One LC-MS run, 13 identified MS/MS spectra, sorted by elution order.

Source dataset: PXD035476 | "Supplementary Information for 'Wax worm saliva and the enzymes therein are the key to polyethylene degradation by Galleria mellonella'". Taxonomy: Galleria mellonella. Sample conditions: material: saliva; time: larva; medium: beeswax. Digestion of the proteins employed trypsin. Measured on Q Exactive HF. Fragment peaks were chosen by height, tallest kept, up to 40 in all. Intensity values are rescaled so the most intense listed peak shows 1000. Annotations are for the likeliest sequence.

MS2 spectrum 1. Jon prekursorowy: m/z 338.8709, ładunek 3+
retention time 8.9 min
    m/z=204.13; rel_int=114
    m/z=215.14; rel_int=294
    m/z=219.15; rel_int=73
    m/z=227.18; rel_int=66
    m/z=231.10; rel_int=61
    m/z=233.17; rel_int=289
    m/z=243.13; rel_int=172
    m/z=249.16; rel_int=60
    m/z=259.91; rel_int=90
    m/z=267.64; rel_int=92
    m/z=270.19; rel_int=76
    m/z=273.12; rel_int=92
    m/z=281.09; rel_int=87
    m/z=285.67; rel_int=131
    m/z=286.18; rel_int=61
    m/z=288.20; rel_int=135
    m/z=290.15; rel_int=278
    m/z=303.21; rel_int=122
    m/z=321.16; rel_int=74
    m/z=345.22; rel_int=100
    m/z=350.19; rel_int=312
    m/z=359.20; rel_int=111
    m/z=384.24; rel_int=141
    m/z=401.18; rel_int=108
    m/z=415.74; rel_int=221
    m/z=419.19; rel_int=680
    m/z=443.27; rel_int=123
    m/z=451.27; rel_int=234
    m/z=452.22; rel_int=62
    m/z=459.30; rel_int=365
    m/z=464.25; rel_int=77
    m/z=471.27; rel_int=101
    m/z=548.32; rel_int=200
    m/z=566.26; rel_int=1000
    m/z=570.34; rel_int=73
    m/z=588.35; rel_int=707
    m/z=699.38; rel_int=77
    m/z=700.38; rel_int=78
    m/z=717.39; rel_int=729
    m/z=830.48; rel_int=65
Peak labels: 285.67 [y5-H2O++] | 303.21 [y2] | 350.19 [y6-H2O++] | 359.20 [y6++] | 415.74 [y7++] | 459.30 [y4] | 570.34 [y5-H2O] | 588.35 [y5] | 699.38 [y6-H2O] | 717.39 [y6] | 830.48 [y7]
Proposed sequence: ALIEEGVKR
How sure: firm
Chemical formula: C44H79N13O14 | Backbone bonds with an ion: 5 of 8 | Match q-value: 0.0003 | Stretches of unproven order: A1-L2, G6-V7, K8-R9

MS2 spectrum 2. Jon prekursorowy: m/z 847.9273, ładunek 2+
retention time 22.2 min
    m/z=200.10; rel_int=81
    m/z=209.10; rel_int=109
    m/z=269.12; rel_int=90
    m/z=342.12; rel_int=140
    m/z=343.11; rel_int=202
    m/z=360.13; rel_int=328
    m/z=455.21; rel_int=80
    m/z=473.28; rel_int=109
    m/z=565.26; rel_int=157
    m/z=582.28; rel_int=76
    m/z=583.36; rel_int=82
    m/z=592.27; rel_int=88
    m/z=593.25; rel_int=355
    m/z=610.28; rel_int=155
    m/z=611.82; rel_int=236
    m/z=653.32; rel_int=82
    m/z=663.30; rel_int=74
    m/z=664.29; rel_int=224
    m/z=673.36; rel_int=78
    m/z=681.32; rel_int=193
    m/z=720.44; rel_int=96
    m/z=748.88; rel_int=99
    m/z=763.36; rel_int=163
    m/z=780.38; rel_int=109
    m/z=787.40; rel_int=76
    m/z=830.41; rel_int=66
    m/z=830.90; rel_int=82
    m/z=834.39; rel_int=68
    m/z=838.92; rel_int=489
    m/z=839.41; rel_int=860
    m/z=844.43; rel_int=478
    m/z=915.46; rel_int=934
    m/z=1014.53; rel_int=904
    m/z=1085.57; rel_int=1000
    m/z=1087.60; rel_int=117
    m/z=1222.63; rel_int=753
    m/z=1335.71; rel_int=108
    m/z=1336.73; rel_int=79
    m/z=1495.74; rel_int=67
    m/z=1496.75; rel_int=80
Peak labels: 200.10 [b2] | 209.10 [int. HA] | 342.12 [b3-H2O] | 343.11 [b3-NH3] | 360.13 [b3] | 455.21 [b4-H2O] | 473.28 [y4] | 582.28 [a5] | 592.27 [b5-H2O] | 593.25 [b5-NH3] | 610.28 [b5] | 611.82 [y12++] | 653.32 [a6] | 663.30 [b6-H2O] | 664.29 [b6-NH3] | 673.36 [y6] | 681.32 [b6] | 763.36 [b7-NH3] | 780.38 [b7] | 787.40 [y7] | 834.39 [b8-NH3] | 838.92 [precursor-H2O++] | 839.41 [precursor-NH3++] | 844.43 [y8] | 915.46 [y9] | 1014.53 [y10] | 1085.57 [y11] | 1222.63 [y12] | 1335.71 [y13] | 1495.74 [y14] | 1496.75 [y14 13C]
Proposed sequence: QAC(cam)IHAVAGNAENALR
How sure: firm
Chemical formula: C69H115N25O23S | Backbone bonds with an ion: 10 of 15 | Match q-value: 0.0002 | Stretches of unproven order: Q1-A2, A11-E12, N13-R16

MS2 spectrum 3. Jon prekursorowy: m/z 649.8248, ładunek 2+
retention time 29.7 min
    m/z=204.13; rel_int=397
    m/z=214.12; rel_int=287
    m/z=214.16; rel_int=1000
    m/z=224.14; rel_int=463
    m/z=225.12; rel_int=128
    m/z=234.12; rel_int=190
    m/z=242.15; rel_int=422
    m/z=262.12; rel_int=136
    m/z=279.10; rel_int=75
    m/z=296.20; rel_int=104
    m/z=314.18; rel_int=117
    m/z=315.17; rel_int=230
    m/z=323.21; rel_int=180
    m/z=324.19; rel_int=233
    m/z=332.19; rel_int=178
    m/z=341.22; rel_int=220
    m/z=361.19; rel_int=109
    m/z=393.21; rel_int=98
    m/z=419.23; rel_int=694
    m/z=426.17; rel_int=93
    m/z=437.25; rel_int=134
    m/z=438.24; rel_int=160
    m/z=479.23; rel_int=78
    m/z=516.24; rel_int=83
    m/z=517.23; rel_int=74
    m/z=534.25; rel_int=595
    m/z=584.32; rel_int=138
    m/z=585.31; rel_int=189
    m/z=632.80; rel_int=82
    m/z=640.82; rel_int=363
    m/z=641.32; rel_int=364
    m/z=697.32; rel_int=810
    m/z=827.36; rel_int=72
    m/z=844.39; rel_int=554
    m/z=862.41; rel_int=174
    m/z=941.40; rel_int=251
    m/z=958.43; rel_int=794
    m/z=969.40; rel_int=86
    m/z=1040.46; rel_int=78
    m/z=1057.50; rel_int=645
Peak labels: 204.13 [y2] | 214.12 [int. VN] | 214.16 [a2] | 224.14 [b2-H2O] | 225.12 [b2-NH3] | 234.12 [int. NF-CO] | 242.15 [b2] | 262.12 [int. NF] | 279.10 [int. YD] | 314.18 [y3-H2O] | 315.17 [y3-NH3] | 323.21 [b3-H2O] | 324.19 [b3-NH3] | 332.19 [y3] | 341.22 [b3] | 361.19 [int. VNF] | 419.23 [y4] | 426.17 [int. FYD] | 437.25 [b4-H2O] | 438.24 [b4-NH3] | 516.24 [y5-H2O] | 517.23 [y5-NH3] | 534.25 [y5] | 584.32 [b5-H2O] | 585.31 [b5-NH3] | 640.82 [precursor-H2O++] | 641.32 [precursor-H2O++ 13C] | 697.32 [y6] | 827.36 [y7-NH3] | 844.39 [y7] | 862.41 [b7-H2O] | 941.40 [y8-NH3] | 958.43 [y8] | 1040.46 [y9-NH3] | 1057.50 [y9]
Proposed sequence: QLVNFYDSQGK
How sure: firm
Chemical formula: C58H87N15O19 | Backbone bonds with an ion: 8 of 10 | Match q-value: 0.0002 | Stretches of unproven order: Q1-L2, G10-K11

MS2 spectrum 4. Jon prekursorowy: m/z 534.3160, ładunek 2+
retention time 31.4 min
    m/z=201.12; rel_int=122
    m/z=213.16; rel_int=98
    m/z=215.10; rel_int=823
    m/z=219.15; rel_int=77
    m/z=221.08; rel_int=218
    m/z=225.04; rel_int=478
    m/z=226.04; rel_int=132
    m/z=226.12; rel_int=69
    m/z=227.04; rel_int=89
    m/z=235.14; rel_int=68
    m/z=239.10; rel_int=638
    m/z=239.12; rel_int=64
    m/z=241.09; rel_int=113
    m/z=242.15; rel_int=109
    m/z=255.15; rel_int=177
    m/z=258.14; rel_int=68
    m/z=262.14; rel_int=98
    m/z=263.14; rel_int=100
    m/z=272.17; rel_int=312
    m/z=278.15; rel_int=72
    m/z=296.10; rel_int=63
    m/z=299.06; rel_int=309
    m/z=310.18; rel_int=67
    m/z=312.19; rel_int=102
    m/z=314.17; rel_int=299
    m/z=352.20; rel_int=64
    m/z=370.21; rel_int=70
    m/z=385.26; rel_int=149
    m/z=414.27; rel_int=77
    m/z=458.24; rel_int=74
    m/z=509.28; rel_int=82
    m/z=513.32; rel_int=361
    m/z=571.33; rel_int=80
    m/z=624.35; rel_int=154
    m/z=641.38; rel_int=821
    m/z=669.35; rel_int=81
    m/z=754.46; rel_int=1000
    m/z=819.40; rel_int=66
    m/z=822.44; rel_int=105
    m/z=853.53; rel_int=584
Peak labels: 213.16 [int. VL] | 215.10 [b2] | 242.15 [int. LQ] | 255.15 [y2-NH3] | 272.17 [y2] | 314.17 [b3] | 370.21 [int. LQQ] | 385.26 [y3] | 513.32 [y4] | 624.35 [y5-NH3] | 641.38 [y5] | 754.46 [y6] | 853.53 [y7]
Proposed sequence: DVVLQQLPR
How sure: firm
Chemical formula: C47H82N14O14 | Backbone bonds with an ion: 6 of 8 | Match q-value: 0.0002 | Stretches of unproven order: D1-V2, P8-R9

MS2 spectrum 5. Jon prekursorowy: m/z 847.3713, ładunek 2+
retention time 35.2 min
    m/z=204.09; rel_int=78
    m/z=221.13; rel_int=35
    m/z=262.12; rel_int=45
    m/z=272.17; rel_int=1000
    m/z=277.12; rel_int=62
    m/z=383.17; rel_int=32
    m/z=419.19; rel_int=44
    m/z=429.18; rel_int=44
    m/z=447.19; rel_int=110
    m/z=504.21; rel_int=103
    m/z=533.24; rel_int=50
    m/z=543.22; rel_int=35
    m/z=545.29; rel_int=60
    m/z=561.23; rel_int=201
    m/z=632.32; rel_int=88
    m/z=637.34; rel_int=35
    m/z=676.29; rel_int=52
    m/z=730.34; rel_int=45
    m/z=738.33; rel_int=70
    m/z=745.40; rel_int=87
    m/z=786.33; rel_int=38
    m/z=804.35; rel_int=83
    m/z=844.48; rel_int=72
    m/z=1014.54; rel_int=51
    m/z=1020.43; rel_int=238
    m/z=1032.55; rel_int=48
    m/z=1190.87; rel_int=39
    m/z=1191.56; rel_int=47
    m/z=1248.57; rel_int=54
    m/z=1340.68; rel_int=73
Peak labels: 262.12 [int. FGG] | 272.17 [y2] | 419.19 [a4] | 429.18 [b4-H2O] | 447.19 [b4] | 504.21 [b5] | 533.24 [a6] | 543.22 [b6-H2O] | 561.23 [b6] | 676.29 [y6] | 786.33 [y7-H2O] | 804.35 [y7] | 1020.43 [y9]
Proposed sequence: (pyro)-QSTFGGLSEQDSSDPR
How sure: good
Chemical formula: C69H104N20O30 | Backbone bonds with an ion: 7 of 15 | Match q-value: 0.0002 | Stretches of unproven order: Q1-F4, S8-E9, D11-D14, P15-R16

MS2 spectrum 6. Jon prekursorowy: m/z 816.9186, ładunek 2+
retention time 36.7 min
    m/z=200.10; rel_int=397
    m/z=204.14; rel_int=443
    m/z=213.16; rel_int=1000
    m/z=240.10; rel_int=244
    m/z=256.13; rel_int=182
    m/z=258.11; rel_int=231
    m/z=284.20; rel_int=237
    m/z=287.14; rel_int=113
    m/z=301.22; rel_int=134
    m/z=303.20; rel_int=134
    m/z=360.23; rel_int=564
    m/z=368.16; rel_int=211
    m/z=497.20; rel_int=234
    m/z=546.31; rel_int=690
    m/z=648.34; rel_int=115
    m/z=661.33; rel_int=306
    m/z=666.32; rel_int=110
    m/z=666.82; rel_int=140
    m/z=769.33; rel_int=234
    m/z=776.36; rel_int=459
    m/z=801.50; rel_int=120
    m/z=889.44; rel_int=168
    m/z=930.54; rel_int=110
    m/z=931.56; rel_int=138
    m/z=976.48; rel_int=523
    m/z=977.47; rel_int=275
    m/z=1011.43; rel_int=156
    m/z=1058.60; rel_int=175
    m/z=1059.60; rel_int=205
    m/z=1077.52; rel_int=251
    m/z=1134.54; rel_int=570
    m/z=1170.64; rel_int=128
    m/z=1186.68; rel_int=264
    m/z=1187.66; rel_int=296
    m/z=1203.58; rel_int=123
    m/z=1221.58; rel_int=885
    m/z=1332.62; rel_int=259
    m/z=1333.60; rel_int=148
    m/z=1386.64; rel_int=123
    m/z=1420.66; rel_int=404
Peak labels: 200.10 [int. AQ] | 204.14 [y2] | 213.16 [b2] | 284.20 [b3] | 287.14 [int. AQS] | 303.20 [y3] | 360.23 [y4] | 546.31 [y5] | 661.33 [y6] | 666.32 [y13-H2O++] | 666.82 [y13-H2O++ 13C] | 776.36 [y7] | 889.44 [y8] | 976.48 [y9] | 1077.52 [y10] | 1134.54 [y11] | 1203.58 [y12-H2O] | 1221.58 [y12] | 1332.62 [y13-NH3] | 1420.66 [y14]
Proposed sequence: VIAQSGTSIDDWGVGK
How sure: firm
Chemical formula: C71H113N19O25 | Backbone bonds with an ion: 13 of 15 | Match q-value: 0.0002 | Stretches of unproven order: V1-I2, G15-K16

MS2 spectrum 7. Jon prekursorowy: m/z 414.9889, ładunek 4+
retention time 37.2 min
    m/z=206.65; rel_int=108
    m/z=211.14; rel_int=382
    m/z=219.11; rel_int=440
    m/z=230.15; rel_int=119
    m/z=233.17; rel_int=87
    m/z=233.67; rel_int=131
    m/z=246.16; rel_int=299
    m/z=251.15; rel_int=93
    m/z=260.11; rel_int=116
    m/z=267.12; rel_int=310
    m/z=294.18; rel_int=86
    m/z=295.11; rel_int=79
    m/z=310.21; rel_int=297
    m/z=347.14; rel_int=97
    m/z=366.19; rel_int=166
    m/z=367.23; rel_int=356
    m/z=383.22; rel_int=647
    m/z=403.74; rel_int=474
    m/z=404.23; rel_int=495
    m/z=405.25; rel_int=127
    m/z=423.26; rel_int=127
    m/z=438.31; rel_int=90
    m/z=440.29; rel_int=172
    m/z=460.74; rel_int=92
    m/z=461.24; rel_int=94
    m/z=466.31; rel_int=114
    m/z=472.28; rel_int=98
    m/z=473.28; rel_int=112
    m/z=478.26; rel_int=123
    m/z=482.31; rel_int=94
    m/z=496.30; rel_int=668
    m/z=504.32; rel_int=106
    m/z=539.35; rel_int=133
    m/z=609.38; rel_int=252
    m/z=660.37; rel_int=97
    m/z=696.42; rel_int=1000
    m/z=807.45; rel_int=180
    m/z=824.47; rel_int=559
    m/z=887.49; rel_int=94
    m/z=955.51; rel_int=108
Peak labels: 211.14 [int. PI] | 230.15 [b2] | 246.16 [y2] | 251.15 [int. LH] | 260.11 [int. MQ] | 267.12 [int. YM-CO] | 295.11 [int. YM] | 310.21 [int. PIV] | 347.14 [int. MQS] | 366.19 [y3-NH3] | 383.22 [y3] | 403.74 [y7-H2O++] | 404.23 [y7-NH3++] | 423.26 [b4-NH3] | 438.31 [int. KPIV] | 440.29 [b4] | 473.28 [int. PIVY] | 478.26 [y8++] | 496.30 [y4] | 539.35 [b5] | 609.38 [y5] | 696.42 [y6] | 807.45 [y7-NH3] | 824.47 [y7] | 955.51 [y8]
Proposed sequence: TKPIVYMQSLLHAR
How sure: firm
Chemical formula: C75H125N21O19S | Backbone bonds with an ion: 10 of 13 | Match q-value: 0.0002 | Stretches of unproven order: T1-K2, P3-I4, A13-R14

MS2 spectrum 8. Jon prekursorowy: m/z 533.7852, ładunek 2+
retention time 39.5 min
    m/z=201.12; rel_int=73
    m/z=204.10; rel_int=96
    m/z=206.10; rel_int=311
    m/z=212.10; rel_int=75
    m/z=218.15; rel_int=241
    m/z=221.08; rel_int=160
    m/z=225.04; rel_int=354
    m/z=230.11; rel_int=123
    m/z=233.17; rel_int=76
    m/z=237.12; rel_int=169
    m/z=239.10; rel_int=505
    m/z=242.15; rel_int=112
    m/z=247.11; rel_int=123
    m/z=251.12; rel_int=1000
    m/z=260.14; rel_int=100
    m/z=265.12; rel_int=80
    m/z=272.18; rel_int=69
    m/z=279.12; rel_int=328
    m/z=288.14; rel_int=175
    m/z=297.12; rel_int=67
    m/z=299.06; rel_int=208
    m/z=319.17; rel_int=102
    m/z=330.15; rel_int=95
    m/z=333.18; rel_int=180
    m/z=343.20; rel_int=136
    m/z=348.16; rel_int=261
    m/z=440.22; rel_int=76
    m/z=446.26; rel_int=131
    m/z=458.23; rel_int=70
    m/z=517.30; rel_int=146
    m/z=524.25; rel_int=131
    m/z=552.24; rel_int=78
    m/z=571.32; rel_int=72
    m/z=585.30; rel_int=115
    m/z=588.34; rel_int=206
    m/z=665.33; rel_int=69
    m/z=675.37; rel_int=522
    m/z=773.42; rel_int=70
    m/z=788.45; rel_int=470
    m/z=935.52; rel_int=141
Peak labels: 201.12 [y2-NH3] | 212.10 [int. SAA-H2O] | 218.15 [y2] | 230.11 [int. SAA] | 251.12 [a2] | 279.12 [b2] | 333.18 [y3] | 343.20 [int. LSAA] | 446.26 [y4] | 517.30 [y5] | 571.32 [y6-NH3] | 588.34 [y6] | 675.37 [y7] | 788.45 [y8] | 935.52 [y9]
Proposed sequence: MFLSAALDAK
How sure: firm
Chemical formula: C48H79N11O14S | Backbone bonds with an ion: 8 of 9 | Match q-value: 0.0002 | Stretches of unproven order: A9-K10

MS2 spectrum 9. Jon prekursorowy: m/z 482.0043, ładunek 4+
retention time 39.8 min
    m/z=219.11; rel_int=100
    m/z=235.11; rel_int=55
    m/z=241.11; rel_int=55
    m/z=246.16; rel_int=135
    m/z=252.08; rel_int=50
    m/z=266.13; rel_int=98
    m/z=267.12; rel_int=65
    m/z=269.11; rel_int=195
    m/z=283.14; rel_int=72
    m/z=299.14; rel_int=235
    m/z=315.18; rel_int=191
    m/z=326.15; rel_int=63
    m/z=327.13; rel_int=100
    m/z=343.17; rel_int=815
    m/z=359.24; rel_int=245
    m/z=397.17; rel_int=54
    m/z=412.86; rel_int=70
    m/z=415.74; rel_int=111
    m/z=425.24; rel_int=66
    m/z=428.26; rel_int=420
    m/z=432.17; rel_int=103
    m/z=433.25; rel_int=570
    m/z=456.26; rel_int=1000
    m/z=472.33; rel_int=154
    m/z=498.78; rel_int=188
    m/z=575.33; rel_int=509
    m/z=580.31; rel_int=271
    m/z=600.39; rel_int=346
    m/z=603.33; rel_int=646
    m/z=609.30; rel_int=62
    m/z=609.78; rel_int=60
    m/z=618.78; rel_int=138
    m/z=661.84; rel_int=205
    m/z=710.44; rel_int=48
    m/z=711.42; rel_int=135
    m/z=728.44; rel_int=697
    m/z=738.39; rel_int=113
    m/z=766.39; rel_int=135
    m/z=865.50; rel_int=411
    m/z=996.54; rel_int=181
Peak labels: 241.11 [int. MH-CO] | 246.16 [y2] | 266.13 [int. HQ] | 269.11 [int. MH] | 299.14 [int. YY-CO] | 315.18 [a3] | 326.15 [b3-NH3] | 327.13 [int. YY] | 343.17 [b3] | 359.24 [y3] | 397.17 [int. MHQ] | 428.26 [a4] | 432.17 [int. YMH] | 433.25 [y7++] | 456.26 [b4] | 472.33 [y4] | 498.78 [y8++] | 575.33 [a5] | 580.31 [y9++] | 600.39 [y5] | 603.33 [b5] | 661.84 [y10++] | 711.42 [y6-NH3] | 728.44 [y6] | 738.39 [a6] | 766.39 [b6] | 865.50 [y7] | 996.54 [y8]
Proposed sequence: RGELFYYMHQQIIAR
How sure: firm
Chemical formula: C88H133N25O22S | Backbone bonds with an ion: 11 of 14 | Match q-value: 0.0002 | Stretches of unproven order: R1-E3, A14-R15

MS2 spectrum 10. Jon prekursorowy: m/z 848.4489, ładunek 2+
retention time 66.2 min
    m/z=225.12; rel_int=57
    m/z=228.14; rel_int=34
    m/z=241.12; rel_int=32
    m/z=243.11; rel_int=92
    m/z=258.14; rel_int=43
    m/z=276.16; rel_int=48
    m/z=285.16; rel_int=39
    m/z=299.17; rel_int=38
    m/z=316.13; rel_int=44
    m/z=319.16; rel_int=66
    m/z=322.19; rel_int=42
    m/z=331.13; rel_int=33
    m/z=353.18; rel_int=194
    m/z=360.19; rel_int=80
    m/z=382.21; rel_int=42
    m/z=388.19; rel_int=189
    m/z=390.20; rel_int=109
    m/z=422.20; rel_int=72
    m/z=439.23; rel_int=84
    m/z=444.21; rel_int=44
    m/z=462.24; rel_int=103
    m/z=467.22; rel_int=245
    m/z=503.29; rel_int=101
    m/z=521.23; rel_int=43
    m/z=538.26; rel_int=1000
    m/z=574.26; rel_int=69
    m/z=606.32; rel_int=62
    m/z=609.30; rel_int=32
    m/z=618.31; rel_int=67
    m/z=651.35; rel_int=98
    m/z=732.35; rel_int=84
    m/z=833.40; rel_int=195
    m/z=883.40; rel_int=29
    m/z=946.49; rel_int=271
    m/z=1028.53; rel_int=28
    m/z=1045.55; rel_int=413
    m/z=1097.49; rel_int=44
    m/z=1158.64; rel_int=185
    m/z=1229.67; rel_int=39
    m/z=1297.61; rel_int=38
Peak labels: 225.12 [b2] | 243.11 [int. QN] | 299.17 [int. NAI] | 319.16 [y3] | 331.13 [int. TND] | 353.18 [b3] | 390.20 [y4] | 439.23 [a4] | 444.21 [int. LTND] | 467.22 [b4] | 503.29 [y5] | 521.23 [b5-NH3] | 538.26 [b5] | 618.31 [y6] | 651.35 [b6] | 732.35 [y7] | 833.40 [y8] | 946.49 [y9] | 1028.53 [y10-NH3] | 1045.55 [y10] | 1158.64 [y11] | 1229.67 [y12]
Proposed sequence: (pyro)-QLQNAIVLTNDLAGDK
How sure: firm
Chemical formula: C73H122N20O26 | Backbone bonds with an ion: 12 of 15 | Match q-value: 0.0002 | Stretches of unproven order: Q1-L2, G14-K16

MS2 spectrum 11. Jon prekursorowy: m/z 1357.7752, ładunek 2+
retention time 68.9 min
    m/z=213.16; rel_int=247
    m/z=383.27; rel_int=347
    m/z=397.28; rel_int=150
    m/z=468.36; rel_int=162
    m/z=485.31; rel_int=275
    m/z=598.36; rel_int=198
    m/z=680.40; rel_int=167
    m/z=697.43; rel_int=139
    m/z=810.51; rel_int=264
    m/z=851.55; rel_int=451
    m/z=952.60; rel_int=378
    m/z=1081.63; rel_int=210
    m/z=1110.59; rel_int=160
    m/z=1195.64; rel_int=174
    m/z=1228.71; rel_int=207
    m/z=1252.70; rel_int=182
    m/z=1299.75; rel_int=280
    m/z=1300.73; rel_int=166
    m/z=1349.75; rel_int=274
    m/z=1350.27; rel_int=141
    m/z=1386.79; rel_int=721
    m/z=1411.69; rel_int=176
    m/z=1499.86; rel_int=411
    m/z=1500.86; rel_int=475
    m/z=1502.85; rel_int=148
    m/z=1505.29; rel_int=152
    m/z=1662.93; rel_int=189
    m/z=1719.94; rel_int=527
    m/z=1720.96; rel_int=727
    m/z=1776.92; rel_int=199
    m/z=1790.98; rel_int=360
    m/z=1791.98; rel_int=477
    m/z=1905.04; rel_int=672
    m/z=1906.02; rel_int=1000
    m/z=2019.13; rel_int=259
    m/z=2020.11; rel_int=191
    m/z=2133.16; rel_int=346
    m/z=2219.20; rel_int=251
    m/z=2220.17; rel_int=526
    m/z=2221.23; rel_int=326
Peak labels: 213.16 [b2] | 383.27 [b4] | 485.31 [y5] | 680.40 [b7-NH3] | 697.43 [b7] | 810.51 [b8] | 851.55 [y8] | 952.60 [y9] | 1081.63 [y10] | 1228.71 [y11] | 1299.75 [y12] | 1386.79 [y13] | 1499.86 [y14] | 1500.86 [y14 13C] | 1662.93 [y15] | 1719.94 [y16] | 1720.96 [y16 13C] | 1790.98 [y17] | 1791.98 [y17 13C] | 1905.04 [y18] | 2219.20 [y21]
Proposed sequence: IVLGLSNINAGYLSAFETPLRPGALK
How sure: firm
Chemical formula: C125H204N32O35 | Backbone bonds with an ion: 16 of 25 | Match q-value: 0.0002 | Stretches of unproven order: I1-V2, L3-G4, S6-N7, P19-R21, P22-K26

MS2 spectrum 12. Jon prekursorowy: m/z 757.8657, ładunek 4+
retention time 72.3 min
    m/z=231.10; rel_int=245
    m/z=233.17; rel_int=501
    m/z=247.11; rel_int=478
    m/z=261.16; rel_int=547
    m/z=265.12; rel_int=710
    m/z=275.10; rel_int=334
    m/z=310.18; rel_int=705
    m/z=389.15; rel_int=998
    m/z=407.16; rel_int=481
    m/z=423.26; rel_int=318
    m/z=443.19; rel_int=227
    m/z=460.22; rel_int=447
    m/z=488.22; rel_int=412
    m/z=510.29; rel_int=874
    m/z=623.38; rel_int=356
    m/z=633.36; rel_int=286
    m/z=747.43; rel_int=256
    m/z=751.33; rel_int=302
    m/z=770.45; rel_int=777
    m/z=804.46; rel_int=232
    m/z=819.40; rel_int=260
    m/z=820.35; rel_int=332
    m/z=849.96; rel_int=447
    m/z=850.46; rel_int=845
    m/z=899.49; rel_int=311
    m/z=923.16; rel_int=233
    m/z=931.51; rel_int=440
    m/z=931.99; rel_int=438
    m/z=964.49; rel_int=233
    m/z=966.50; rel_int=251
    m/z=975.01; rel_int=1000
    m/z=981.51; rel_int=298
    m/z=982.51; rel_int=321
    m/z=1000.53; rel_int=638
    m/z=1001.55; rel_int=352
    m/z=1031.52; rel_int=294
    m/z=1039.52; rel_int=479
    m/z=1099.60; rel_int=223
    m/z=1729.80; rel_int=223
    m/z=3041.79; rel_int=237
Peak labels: 231.10 [int. TE] | 233.17 [int. FL-CO] | 261.16 [int. FL] | 265.12 [a2] | 275.10 [b2-H2O] | 310.18 [y2] | 389.15 [b3-H2O] | 407.16 [b3] | 423.26 [y3] | 488.22 [b4-H2O] | 510.29 [y4] | 623.38 [y5] | 770.45 [y6] | 820.35 [b7] | 849.96 [y14++] | 850.46 [y14++ 13C] | 899.49 [y7] | 931.51 [y15++] | 966.50 [y16-NH3++] | 975.01 [y16++] | 982.51 [y8-H2O] | 1000.53 [y8] | 1039.52 [y17++] | 1099.60 [y9]
Proposed sequence: EYNVEANMESYTNREVVTEFLSLYK
How sure: firm
Chemical formula: C134H202N32O46S | Backbone bonds with an ion: 14 of 24 | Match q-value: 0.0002 | Stretches of unproven order: E1-N3, V4-N7, T12-V16, Y24-K25

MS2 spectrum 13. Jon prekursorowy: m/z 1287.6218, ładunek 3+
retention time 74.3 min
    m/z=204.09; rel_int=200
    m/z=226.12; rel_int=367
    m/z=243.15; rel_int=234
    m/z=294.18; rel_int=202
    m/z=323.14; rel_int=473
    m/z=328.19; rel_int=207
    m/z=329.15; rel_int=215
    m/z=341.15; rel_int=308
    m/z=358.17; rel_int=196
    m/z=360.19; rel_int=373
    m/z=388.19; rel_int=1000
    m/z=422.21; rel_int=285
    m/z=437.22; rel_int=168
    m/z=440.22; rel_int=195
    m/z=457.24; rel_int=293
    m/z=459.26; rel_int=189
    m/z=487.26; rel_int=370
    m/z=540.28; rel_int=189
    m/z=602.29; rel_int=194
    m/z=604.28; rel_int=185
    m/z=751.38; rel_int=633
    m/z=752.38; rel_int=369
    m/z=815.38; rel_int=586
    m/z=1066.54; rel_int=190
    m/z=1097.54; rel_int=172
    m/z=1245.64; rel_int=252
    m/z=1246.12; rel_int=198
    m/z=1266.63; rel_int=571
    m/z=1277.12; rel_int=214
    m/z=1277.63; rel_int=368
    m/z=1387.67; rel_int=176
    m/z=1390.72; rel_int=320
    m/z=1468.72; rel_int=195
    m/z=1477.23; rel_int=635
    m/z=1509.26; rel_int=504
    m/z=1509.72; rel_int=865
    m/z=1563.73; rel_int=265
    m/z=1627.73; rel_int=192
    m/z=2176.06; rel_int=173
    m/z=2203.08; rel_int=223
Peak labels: 294.18 [y2] | 328.19 [int. IVD] | 329.15 [int. VDN] | 358.17 [int. DNK] | 360.19 [a3] | 388.19 [b3] | 440.22 [y3-NH3] | 457.24 [y3] | 459.26 [a4] | 487.26 [b4] | 540.28 [y4-CH4SO] | 602.29 [b5] | 604.28 [y4] | 751.38 [y6-CH4SO] | 815.38 [y6] | 1097.54 [y17++] | 1277.12 [y20++] | 1277.63 [y20++ 13C] | 1387.67 [b12-H2O] | 1563.73 [b26-NH3++] | 1627.73 [y12] | 2176.06 [y17-H2O]
Proposed sequence: (pyro)-QYIVDNKPFGYPFDRPVTLPYYFNQPNM(ox)YFK
How sure: good
Chemical formula: C187H254N40O48S | Backbone bonds with an ion: 10 of 30 | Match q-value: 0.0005 | Stretches of unproven order: Q1-I3, N6-Y11, P12-D14, R15-L19, P20-Q25, P26-N27, F30-K31